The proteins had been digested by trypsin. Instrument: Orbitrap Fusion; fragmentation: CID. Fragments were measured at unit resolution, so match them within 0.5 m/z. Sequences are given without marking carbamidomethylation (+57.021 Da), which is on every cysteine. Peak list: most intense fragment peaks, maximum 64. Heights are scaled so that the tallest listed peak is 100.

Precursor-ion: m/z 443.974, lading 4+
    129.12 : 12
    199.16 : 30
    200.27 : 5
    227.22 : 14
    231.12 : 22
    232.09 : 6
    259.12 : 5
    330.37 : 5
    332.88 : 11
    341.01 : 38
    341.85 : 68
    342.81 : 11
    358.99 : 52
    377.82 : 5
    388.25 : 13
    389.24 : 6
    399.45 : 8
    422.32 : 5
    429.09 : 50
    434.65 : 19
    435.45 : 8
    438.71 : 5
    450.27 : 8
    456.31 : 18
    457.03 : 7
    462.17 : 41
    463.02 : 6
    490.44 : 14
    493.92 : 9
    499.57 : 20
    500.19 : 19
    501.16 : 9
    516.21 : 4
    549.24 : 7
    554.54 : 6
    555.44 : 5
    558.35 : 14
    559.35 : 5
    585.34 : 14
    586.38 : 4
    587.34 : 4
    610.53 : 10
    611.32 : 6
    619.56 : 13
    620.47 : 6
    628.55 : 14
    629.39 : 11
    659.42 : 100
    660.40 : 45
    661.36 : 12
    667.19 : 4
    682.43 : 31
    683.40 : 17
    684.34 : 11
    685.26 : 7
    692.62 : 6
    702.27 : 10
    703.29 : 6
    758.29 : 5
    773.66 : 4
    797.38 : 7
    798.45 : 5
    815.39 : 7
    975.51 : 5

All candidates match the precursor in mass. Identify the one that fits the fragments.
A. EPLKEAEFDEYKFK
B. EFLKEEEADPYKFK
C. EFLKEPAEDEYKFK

(B)

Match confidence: firm
Peak assignments: 129.12: y1-H2O, 259.12: b2-H2O, 341.85: y5²⁺, 399.45: y6²⁺, 422.32: y3, 434.65: y7²⁺, 462.17: y11³⁺, 490.44: y8-H2O²⁺ or a4, 499.57: y8²⁺ or y12³⁺, 500.19: b4-H2O, 585.34: y4, 586.38: y4 isotope, 628.55: y10²⁺, 682.43: y5, 683.40: y5 isotope, 692.62: y11²⁺, 758.29: b6-H2O, 797.38: y6, 798.45: y6 isotope